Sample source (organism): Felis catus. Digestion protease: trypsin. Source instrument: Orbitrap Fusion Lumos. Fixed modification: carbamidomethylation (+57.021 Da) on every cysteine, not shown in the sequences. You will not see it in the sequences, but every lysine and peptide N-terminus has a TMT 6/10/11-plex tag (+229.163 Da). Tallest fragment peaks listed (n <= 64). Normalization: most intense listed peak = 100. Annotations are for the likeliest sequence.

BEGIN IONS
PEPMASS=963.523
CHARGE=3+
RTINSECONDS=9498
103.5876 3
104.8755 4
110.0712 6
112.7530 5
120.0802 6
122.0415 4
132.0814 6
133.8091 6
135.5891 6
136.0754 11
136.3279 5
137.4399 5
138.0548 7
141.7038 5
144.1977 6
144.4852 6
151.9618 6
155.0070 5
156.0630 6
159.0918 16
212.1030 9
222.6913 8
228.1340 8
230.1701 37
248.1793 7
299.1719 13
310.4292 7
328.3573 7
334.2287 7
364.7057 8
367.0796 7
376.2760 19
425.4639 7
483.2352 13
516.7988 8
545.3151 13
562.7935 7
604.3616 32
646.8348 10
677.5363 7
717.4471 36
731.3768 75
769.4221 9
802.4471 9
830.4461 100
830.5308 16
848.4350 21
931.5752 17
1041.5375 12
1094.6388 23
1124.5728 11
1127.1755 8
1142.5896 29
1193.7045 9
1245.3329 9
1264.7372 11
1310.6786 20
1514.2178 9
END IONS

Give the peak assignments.
imm. Y = 136.0754 | imm. W = 159.0918 | internal PN = 212.1030 | internal LN = 228.1340 | whole tag = 230.1701 | internal QAV = 299.1719 | y1 = 376.2760 | internal PAWQ = 483.2352 | b3 = 545.3151 | y3 = 604.3616 | y4 = 717.4471 | b5 = 731.3768 | a6 = 802.4471 | b6 = 830.4461 | y5 = 830.5308 | y6 = 931.5752 | b8 = 1041.5375 | y7 = 1094.6388 | b9-18 = 1124.5728 | b9 = 1142.5896 | y8 = 1193.7045 | y9 = 1264.7372 | b11 = 1310.6786

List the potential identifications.
#1 VTDADVPNTPAWQAVYTILNNK (99%)

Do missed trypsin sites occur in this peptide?
It has none.